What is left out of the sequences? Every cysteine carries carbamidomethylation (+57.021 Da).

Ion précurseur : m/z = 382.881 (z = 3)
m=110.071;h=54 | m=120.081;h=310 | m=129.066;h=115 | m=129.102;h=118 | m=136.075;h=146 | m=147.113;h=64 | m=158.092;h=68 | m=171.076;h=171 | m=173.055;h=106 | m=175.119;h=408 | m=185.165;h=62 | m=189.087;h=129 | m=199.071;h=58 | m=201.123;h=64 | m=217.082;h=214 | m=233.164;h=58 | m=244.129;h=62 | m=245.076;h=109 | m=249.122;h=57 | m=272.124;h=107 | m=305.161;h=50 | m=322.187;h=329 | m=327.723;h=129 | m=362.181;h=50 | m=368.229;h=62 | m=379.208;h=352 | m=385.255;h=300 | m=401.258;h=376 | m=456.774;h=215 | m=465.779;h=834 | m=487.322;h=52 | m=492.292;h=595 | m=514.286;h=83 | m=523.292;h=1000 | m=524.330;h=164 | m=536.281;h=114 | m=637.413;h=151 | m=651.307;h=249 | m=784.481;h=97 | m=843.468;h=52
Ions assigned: y1 +R 175.119; y3 +PI 385.255; y5++ +IR 327.723; y6++ +F 401.258; y7++ +E 465.779; y8++ +D 523.292; b2 +TD 217.082; y1-NH3 158.092; y3-NH3 368.229; y4-NH3 524.330; y5-NH3 637.413; y6-NH3 784.481; y7-H2O++ 456.774; y8-H2O++ 514.286; b2-H2O 199.071; a2 189.087; int DE 245.076; immonium F 120.081
Suggested sequence: TDEFIRPIR
Chance of being right: 85%
Alternatives: TDEFIRPLR, 10%
Mods: none
Calculated monoisotopic mass: 1145.6193 Da
Explained intensity: 61%
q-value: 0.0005
Observed mass: 1145.621 Da
Residues the ladder does not order: I5-R6, P7-I8

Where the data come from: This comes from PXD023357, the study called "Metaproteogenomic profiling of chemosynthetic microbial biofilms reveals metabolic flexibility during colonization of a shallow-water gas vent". The sample: organism: microbial mat metagenome (Epsilon- and Gammaproteobacteria); material: filamentous microbial biofilm; setting: shallow-water marine gas vent, about 3 m depth; extract: total protein, Laemmli buffer and urea, in-gel trypsin digest; method: label-free nanoLC-MS/MS, C18, Q Exactive HF, data-dependent acquisition. The protease used was trypsin.